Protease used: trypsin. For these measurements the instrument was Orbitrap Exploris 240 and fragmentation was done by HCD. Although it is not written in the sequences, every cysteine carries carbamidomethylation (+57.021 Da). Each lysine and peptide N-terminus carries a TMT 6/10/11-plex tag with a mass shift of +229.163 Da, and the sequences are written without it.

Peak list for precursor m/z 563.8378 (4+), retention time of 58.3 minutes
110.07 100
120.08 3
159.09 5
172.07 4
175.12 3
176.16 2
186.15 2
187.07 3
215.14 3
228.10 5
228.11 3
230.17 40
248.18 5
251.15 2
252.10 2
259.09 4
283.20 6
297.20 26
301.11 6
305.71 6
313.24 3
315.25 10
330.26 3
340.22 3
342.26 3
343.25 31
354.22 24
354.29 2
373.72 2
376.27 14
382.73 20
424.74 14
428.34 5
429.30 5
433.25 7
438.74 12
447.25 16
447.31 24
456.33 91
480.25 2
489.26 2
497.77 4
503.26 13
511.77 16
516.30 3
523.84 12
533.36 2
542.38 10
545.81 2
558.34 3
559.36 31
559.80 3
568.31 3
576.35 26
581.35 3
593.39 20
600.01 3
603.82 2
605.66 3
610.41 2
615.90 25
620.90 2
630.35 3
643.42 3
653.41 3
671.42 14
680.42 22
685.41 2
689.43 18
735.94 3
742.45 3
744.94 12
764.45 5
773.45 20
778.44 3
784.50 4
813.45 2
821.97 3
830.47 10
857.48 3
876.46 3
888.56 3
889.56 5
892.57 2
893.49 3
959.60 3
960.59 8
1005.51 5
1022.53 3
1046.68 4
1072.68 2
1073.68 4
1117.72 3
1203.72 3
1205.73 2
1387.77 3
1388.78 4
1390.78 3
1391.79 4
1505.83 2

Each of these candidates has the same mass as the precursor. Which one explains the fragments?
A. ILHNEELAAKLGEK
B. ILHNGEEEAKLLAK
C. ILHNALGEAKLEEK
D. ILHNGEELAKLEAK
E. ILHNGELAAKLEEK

Answer D: ILHNGEELAKLEAK. The number of matched b and y ions is 8 for A, 18 for B, 8 for C, 25 for D and 14 for E.

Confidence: 0.99
Peak labels: 110.07 Imm-H, 456.33 b2, 230.17 intact tag, 343.25 b1, 559.36 y6^2, 297.20 b3^2, 576.35 y3, 615.90 y7^2, 354.22 b4^2, 447.31 y2, 680.42 y8^2, 382.73 b5^2, 593.39 b3, 773.45 y10^2, 689.43 y4, 447.25 b6^2, 511.77 b7^2, 671.42 y4-18, 376.27 y1, 503.26 b7-17^2, 744.94 y9^2, 438.74 b6-17^2, 523.84 y5^2, 830.47 y11^2, 315.25 a1, 542.38 internal-LAK, 301.11 internal-NGE, 428.34 a2, 429.30 y2-18, 1005.51 b7-17, 764.45 b5, 172.07 internal-NG, 259.09 internal-EE, 1046.68 y5, 568.31 b8^2, 735.94 y9-18^2, 187.07 internal-GE, 876.46 b6-17, 821.97 y11-17^2, 558.34 y3-18, 1022.53 b7, 559.80 b8-17^2, 893.49 b6, 1117.72 y6, 252.10 internal-HN, 373.72 b5-18^2, 603.82 b9^2, 251.15 internal-LH